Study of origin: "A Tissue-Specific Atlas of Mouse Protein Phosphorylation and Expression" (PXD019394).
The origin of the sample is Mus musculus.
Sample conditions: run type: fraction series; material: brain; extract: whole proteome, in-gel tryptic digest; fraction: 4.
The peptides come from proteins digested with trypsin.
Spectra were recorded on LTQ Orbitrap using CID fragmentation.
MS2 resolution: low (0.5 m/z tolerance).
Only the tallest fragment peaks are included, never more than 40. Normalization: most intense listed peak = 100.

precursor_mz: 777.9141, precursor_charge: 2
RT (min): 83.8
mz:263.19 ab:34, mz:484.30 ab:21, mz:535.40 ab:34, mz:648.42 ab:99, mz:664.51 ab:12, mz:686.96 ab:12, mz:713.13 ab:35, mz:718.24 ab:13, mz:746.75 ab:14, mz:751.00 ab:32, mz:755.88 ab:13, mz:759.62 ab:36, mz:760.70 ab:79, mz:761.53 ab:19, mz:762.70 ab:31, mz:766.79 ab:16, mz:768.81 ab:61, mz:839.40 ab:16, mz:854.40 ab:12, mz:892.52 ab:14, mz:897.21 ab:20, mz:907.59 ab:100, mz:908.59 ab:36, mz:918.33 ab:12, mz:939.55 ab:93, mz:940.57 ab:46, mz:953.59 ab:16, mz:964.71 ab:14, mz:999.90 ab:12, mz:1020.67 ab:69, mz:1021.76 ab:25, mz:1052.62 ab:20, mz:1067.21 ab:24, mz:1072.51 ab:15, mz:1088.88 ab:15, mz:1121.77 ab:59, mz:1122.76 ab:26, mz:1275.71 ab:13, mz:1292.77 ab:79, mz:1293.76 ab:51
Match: HLDLSDLILTGNPF
Reliability: 0.80
Runners-up: none found
Measured neutral mass: 1553.814 Da
Peak identities:
| m/z | ion |
|---|---|
| 907.59 | b8 |
| 648.42 | y6 |
| 1292.77 | b12 |
| 1020.67 | b9 |
| 768.81 | precursor-18^2 |
| 1121.77 | b10 |
| 1293.76 | b12+i |
| 908.59 | b8+i |
| 535.40 | y5 |
| 263.19 | y2 |
| 1122.76 | b10+i |
| 1021.76 | b9+i |
| 761.53 | y7 |
| 1275.71 | b12-17 |